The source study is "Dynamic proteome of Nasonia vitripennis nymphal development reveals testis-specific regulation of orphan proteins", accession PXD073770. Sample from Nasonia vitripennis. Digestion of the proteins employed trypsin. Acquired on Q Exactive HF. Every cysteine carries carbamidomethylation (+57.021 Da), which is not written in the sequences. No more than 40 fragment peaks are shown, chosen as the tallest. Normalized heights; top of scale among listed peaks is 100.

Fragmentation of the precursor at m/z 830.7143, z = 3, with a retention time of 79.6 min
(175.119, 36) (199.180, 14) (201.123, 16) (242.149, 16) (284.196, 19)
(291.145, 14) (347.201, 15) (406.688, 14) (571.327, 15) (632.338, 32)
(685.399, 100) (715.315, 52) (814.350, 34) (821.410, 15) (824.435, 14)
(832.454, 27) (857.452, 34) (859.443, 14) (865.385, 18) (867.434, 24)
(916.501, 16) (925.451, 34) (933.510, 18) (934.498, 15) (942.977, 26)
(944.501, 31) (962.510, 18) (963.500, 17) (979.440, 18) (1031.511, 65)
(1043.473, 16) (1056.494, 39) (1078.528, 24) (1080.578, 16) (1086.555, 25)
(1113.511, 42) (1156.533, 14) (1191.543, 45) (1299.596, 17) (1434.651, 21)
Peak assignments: 175.119 y1+; 242.149 int. LQ; 347.201 y3+; 406.688 b6++; 685.399 y6+; 715.315 b5+; 857.452 y8+; 925.451 b7+; 1031.511 y10+; 1056.494 b8+; 1113.511 b9+; 1191.543 y11+; 1299.596 b10+; 1434.651 y13+
Candidate: ERWENPLMGWCSSGDPLQATR
Est. probability: 99%
Formula: C106H160N32O34S2
Matched intensity: 51%
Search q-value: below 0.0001
Protein's organism: Nasonia vitripennis
Observed mass: 2489.121 Da
Order taken from the database: E1-N5, G14-D15, P16-Q18, A19-T20